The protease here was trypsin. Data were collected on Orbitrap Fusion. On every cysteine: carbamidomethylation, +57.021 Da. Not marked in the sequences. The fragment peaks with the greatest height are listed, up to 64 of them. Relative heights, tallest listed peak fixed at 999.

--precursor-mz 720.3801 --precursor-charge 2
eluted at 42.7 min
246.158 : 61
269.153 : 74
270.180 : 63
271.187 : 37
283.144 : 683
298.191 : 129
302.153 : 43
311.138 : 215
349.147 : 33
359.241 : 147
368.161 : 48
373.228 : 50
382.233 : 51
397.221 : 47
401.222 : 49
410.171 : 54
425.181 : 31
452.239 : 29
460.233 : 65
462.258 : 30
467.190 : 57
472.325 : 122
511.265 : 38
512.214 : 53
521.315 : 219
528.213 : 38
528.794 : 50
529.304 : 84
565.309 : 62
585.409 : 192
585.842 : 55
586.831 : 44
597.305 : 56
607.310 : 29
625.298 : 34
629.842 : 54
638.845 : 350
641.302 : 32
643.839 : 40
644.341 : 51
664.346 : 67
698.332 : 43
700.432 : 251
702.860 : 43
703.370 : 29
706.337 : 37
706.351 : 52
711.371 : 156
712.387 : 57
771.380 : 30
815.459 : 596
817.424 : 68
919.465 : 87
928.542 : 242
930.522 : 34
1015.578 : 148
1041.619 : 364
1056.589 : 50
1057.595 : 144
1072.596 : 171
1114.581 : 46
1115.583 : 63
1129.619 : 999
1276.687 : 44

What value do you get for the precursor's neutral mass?
The value is 1438.746 Da, the product of (m/z − 1.00728) and 2.

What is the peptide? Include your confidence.
YFGGSLDDLLLAR
Est. probability: 0.99

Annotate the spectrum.
246.158: y2; 359.241: y3; 472.325: y4; 585.409: y5; 700.432: y6; 815.459: y7; 928.542: y8; 1015.578: y9; 1072.596: y10; 1129.619: y11; 565.309: y11^2+; 1276.687: y12; 638.845: y12^2+; 311.138: b2; 368.161: b3; 425.181: b4; 512.214: b5; 625.298: b6; 629.842: y12-H2O^2+; 283.144: a2; 597.305: a6; 711.371: prec-H2O^2+; 349.147: internal-FGGS

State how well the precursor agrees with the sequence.
The theoretical value, m/z 720.3801, yields a relative error of 0.0 ppm.